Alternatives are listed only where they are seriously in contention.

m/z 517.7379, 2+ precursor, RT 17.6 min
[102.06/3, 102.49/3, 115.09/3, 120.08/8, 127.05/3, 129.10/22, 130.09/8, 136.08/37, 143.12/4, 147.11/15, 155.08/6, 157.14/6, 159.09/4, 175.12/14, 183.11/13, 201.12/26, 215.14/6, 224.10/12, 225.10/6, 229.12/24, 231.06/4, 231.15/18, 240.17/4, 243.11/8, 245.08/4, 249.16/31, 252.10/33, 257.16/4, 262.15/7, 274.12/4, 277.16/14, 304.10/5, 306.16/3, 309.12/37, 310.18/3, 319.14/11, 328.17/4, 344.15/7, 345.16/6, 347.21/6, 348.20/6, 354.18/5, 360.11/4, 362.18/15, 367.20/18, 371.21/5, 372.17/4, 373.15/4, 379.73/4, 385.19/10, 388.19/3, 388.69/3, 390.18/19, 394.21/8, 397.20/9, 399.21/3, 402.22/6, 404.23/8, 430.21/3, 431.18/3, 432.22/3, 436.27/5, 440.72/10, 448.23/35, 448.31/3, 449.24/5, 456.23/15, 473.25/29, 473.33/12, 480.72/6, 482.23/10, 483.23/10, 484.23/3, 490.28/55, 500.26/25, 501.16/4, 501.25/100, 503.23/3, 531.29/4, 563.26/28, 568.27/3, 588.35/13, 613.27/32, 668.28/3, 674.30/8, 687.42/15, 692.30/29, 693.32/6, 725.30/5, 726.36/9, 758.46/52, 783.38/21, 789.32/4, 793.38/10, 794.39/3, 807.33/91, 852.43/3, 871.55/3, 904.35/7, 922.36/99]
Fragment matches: [(127.05, "a2"), (129.10, "y1-H2O"), (130.09, "y1-NH3"), (136.08, "imm(Y)"), (147.11, "y1"), (224.10, "a3"), (252.10, "b3"), (309.12, "b4"), (310.18, "y2"), (367.20, "y3"), (440.72, "y8(2+)"), (480.72, "y9-NH3(2+)"), (482.23, "y4"), (613.27, "y5"), (668.28, "b7"), (725.30, "b8"), (726.36, "y6"), (783.38, "y7")]
Top candidate: GN[-17.0265]PGIMDGYK (0.75) or something else (0.25)

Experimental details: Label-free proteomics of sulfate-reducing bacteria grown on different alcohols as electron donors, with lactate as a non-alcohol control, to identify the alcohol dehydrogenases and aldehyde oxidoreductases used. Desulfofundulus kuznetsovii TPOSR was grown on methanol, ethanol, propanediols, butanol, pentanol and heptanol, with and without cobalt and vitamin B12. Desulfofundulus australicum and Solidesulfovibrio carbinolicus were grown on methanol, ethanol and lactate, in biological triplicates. The sample: material: cells; genotype: wild type; treatment: electron donor: ethanol; dose: 20 mM; medium: sulfate basal medium with cobalt and vitamin B12; time: mid-exponential phase. The proteins were cleaved with trypsin. Setup: Orbitrap Exploris 480, HCD.